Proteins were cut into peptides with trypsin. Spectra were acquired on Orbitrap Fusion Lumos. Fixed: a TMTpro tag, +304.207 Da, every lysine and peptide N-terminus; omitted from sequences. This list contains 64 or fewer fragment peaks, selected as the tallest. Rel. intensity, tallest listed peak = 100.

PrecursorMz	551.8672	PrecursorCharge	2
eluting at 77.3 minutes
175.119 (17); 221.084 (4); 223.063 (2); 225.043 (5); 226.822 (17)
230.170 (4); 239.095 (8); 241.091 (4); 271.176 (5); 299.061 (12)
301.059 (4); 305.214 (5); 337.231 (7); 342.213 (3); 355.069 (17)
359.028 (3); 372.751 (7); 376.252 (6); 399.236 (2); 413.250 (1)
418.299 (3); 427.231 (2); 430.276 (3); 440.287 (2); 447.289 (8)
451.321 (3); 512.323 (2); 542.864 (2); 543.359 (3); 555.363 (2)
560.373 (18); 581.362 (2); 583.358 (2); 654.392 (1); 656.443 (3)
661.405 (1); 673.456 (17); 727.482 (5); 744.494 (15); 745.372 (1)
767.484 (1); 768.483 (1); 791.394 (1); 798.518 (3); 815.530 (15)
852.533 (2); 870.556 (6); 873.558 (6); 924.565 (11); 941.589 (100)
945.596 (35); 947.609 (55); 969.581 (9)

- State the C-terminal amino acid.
  Arginine, symbol R.

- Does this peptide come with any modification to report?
  None to report.

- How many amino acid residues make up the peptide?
  The peptide has 8 residues.

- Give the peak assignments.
  560.373 (b3) | 673.456 (b4) | 175.119 (y1) | 744.494 (b5) | 815.530 (b6) | 447.289 (b2) | 376.252 (b1) | 727.482 (y7) | 271.176 (y2-NH3) | 305.214 (intact tag) | 543.359 (y5) | 430.276 (y4) | 342.213 (y3-NH3) | 656.443 (y6) | 542.864 (prec-H2O 2+) | 413.250 (y4-NH3)

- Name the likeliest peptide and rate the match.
  AALLAALR (very strong)

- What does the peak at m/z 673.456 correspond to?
  m/z 673.456 is identified as b4, representing the first 4 residues (AALL), charge 1+.